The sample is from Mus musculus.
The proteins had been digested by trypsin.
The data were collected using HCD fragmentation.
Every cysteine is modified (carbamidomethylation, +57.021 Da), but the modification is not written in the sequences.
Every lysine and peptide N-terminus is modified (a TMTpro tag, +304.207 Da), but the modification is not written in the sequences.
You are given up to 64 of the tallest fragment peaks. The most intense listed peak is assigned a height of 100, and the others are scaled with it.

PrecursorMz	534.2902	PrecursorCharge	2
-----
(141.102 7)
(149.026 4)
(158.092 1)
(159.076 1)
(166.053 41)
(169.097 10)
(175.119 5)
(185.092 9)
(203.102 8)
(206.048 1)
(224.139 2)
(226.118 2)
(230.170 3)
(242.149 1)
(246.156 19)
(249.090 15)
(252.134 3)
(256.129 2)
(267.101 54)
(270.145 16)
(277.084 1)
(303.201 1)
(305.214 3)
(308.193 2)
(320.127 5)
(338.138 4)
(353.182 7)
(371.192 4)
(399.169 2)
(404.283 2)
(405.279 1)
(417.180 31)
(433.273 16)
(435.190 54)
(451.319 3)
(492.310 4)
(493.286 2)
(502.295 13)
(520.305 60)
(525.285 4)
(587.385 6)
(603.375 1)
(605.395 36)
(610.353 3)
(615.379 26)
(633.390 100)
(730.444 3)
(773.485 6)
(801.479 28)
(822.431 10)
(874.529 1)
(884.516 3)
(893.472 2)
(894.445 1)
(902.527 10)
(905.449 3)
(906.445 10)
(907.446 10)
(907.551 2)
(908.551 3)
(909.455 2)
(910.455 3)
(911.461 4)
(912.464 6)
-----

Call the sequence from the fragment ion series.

The precursor ion (m/z 534.2902, charge 2+) has a neutral mass of 1066.566 Da.

y series, C-terminal residue first, counted from water plus a proton (19.018):
y1 166.053: +147.035 = M(+15.99)
y2 267.101: +101.048 = T
y3 338.138: +71.037 = A
y4 435.190: +97.052 = P
Gap from the last y ion to MH+: 632.38 = a stretch of undetermined residues

For the b series, read from the N-terminus and start from a proton (1.007):
b1 433.273: +432.266 = Q with the terminal +304.21
b2 520.305: +87.032 = S
b3 633.390: +113.085 = L/I
b4 730.444: +97.054 = P
b5 801.479: +71.035 = A
b6 902.527: +101.048 = T
The whole peptide (MH+ - H2O) lies 147.04 above the last b ion, matching M(+15.99)

Matched peptide: QSIPATM(+15.99). Calculated mass: 1066.565 Da. These steps cannot tell L from I.

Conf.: 99%
Peak identities:
141.10: PA-CO internal
166.05: y1
169.10: PA internal
203.10: y2-CH4SO
249.09: y2-H2O
252.13: PAT-H2O internal
267.10: y2
270.15: PAT internal
305.21: cleaved tag
320.13: y3-H2O
338.14: y3
371.19: y4-CH4SO
405.28: a1
417.18: y4-H2O
433.27: b1
435.19: y4
492.31: a2
502.30: b2-H2O
520.31: b2
525.29: precursor-H2O^2
605.40: a3
615.38: b3-H2O
633.39: b3
730.44: b4
773.49: a5
801.48: b5
874.53: a6
884.52: b6-H2O
902.53: b6